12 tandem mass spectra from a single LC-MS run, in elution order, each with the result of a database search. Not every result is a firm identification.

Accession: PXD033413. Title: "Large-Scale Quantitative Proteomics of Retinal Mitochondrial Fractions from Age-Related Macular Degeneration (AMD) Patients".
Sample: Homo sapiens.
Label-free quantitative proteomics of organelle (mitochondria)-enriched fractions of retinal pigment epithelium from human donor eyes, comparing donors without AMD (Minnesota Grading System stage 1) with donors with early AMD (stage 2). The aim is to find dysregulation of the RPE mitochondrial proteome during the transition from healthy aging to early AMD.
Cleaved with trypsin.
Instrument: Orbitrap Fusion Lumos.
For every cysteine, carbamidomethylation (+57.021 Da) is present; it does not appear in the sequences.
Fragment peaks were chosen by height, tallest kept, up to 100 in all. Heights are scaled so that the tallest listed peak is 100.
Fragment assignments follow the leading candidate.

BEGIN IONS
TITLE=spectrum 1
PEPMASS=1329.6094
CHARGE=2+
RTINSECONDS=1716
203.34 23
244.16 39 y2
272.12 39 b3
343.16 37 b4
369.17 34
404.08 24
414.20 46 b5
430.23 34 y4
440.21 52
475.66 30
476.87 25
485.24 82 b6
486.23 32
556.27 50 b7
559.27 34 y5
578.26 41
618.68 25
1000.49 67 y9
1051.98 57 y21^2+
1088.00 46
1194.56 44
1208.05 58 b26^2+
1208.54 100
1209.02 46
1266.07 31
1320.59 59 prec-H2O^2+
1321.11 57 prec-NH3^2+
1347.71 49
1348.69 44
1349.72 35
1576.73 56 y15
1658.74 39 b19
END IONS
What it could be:
  AAEAAAAPAESAAPAAGEEPSKEEGEPK + a sodium ion in place of a proton (+21.982 Da) (site open): 0.40
  other: 0.60
Observed mass: 2657.204 Da

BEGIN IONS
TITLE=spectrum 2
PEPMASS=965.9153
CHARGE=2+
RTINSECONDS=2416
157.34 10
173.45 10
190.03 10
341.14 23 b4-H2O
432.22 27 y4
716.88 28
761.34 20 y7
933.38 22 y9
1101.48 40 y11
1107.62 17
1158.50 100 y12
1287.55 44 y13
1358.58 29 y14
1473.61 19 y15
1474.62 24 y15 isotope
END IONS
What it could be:
  VGDSVDAEGPAGDS(fo)VDAEGR: 0.40
  other: 0.60
Observed mass: 1929.816 Da

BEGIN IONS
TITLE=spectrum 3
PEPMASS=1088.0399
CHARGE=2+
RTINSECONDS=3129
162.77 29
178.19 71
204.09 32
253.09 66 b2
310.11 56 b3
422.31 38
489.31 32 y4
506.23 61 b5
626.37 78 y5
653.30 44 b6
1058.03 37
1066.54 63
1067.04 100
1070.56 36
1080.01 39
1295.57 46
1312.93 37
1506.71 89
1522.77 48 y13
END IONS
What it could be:
  DHGPVFGPCSQ(deam)LPRHTLQK: 0.45
  DHGPVFGPCSQLPRHTLQ(deam)K: 0.40
  other: 0.15
From protein: Retinaldehyde-binding protein 1 (RLBP1, P12271)
Taxon: Homo sapiens
Observed mass: 2174.065 Da

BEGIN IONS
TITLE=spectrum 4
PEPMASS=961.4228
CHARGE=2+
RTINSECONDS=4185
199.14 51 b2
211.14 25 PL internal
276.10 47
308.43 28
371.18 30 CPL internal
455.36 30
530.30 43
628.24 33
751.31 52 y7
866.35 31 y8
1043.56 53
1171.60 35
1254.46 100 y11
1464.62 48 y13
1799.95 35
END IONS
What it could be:
  VVVCPLPCMN(deam)GGQCSSR: 0.90
Matched intensity: 53%
From protein: Latent-transforming growth factor beta-binding protein 3 (LTBP3, Q9NS15)
Taxon: Homo sapiens
Observed mass: 1920.831 Da

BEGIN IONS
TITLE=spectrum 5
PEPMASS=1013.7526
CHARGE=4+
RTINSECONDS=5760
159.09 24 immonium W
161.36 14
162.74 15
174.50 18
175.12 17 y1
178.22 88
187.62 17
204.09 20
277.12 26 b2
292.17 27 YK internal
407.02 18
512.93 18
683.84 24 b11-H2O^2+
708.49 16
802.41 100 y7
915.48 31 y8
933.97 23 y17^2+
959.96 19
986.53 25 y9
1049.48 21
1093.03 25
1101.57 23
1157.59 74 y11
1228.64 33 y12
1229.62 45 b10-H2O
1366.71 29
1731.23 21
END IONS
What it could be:
  FEYKYSFKGPHLVQSDGTVPFWAHAGNAIPSSDQIR with an M+2 precursor: 0.60
  other: 0.40
Observed mass: 4050.981 Da (M+2 peak)

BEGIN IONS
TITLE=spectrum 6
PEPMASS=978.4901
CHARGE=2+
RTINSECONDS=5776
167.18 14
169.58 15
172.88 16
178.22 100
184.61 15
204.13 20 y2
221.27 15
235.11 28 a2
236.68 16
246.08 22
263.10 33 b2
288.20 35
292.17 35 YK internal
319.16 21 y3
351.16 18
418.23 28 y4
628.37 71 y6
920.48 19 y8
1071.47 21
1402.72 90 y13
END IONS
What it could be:
  DFYKPNLASEYPIVDGK: 0.90
Matched intensity: 55%
From protein: Hydroxymethylglutaryl-CoA synthase, mitochondrial (HMGCS2, P54868)
Taxon: Homo sapiens
Observed mass: 1954.966 Da
Cleavage: one end was not made by the enzyme

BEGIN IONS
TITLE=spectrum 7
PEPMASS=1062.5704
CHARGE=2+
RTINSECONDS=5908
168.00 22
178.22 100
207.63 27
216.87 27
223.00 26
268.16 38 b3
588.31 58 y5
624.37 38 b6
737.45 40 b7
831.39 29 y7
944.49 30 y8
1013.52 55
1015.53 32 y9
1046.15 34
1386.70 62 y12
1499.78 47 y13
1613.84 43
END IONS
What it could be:
  PAVDKLLLEEALQDSPQTR with an M+1 precursor: 0.90
Matched intensity: 53%
From protein: DCC-interacting protein 13-beta (APPL2, Q8NEU8)
Taxon: Homo sapiens
Observed mass: 2123.126 Da (M+1 peak)

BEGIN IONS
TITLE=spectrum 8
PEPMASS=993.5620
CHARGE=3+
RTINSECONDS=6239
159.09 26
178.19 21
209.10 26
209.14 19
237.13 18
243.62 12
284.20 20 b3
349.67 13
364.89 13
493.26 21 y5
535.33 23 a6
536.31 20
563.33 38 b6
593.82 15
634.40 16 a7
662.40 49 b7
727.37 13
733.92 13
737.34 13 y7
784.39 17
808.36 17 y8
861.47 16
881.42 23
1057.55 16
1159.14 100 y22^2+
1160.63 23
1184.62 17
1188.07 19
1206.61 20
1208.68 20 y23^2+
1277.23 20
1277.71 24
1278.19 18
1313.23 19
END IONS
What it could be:
  GILAAHVPTLQVLRPGLVVVHAEDGTTSK: 0.90
Matched intensity: 42%
From protein: ATP synthase F(1) complex subunit delta, mitochondrial (ATP5F1D, P30049)
Taxon: Homo sapiens
Observed mass: 2977.664 Da
Cleavage: one end was not made by the enzyme

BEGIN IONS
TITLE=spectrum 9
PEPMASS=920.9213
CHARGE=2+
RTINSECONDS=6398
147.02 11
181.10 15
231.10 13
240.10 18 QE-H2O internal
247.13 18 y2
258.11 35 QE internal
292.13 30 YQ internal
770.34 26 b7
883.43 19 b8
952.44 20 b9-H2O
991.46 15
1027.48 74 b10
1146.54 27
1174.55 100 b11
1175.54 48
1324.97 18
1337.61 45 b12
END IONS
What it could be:
  VFVHGDDLSGFYQEID: 0.90
Matched intensity: 72%
From protein: Retinaldehyde-binding protein 1 (RLBP1, P12271)
Taxon: Homo sapiens
Observed mass: 1839.828 Da
Cleavage: one end was not made by the enzyme

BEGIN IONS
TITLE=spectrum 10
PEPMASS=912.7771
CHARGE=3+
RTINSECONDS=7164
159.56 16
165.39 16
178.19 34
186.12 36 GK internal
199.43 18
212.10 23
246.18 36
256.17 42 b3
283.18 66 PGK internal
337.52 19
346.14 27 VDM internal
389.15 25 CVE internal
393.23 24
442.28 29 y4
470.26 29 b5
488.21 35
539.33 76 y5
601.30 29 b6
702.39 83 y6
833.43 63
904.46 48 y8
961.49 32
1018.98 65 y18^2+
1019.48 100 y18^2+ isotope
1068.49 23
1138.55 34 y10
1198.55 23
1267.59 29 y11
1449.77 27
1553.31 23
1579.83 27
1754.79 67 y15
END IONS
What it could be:
  AAIVDMVPGKPMCVESFSDYPPLGR: 0.90
Matched intensity: 64%
Observed mass: 2735.309 Da
Cleavage: one end was not made by the enzyme

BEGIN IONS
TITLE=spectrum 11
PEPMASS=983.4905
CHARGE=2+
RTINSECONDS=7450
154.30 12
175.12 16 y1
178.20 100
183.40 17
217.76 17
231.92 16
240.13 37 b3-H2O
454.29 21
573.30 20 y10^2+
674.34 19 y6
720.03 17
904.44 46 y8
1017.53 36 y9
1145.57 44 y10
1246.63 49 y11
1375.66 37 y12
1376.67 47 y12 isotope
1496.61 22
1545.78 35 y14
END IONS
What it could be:
  GTVYGLETQLTELEDAAR: 0.90
Matched intensity: 64%
From protein: Rab effector MyRIP (MYRIP, Q8NFW9)
Taxon: Homo sapiens
Observed mass: 1964.966 Da
Cleavage: one end was not made by the enzyme

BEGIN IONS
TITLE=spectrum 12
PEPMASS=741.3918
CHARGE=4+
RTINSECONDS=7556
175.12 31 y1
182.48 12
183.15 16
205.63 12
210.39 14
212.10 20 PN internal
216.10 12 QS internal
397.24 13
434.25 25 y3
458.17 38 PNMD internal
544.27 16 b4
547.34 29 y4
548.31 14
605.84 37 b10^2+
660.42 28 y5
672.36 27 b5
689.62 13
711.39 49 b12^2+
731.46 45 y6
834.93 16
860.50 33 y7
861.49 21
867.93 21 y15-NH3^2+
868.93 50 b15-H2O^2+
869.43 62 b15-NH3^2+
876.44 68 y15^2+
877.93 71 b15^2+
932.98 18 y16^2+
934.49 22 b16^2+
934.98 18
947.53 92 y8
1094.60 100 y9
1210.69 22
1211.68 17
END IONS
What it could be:
  RLCNKPIQSLPNMDSIFSEALLKMR with an M+1 precursor: 0.99
Matched intensity: 83%
From protein: Peroxisomal bifunctional enzyme (EHHADH, Q08426)
Taxon: Homo sapiens
Observed mass: 2961.538 Da (M+1 peak)